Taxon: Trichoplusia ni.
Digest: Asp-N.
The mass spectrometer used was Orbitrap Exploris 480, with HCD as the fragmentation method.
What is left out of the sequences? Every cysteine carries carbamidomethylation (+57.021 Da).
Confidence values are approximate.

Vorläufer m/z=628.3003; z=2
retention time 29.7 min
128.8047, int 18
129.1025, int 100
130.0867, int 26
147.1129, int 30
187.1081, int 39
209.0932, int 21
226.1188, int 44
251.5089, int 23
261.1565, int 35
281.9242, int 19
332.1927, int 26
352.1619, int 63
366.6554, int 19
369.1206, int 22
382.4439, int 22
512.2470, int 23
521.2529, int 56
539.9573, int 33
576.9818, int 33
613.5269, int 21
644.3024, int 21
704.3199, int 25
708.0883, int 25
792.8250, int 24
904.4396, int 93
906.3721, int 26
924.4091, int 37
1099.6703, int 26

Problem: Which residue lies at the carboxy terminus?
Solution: Lysine, K.

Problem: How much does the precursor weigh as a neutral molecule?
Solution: Taking the proton mass 1.00728 off the m/z and then multiplying by 2 gives 1254.586 Da.

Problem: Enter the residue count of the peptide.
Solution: Number of residues: 11.

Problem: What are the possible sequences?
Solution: DVHSIEQDANK
Chance of being right: 99%
Other candidates: none close

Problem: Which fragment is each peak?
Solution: 129.1025 [y1-H2O+], 130.0867 [y1-NH3+], 147.1129 [y1+], 187.1081 [a2+], 261.1565 [y2+], 332.1927 [y3+], 352.1619 [b3+], 512.2470 [y9-H2O++], 521.2529 [y9++], 704.3199 [y6+], 904.4396 [y8+], 924.4091 [b8+]

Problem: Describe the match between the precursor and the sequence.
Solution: A theoretical m/z of 628.2993 puts the error at +1.6 ppm.

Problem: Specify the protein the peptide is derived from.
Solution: Uncharacterized protein LOC113508942 isoform X1 (LOC113508942, A0A7E5X5Q3), residues 1431 to 1441.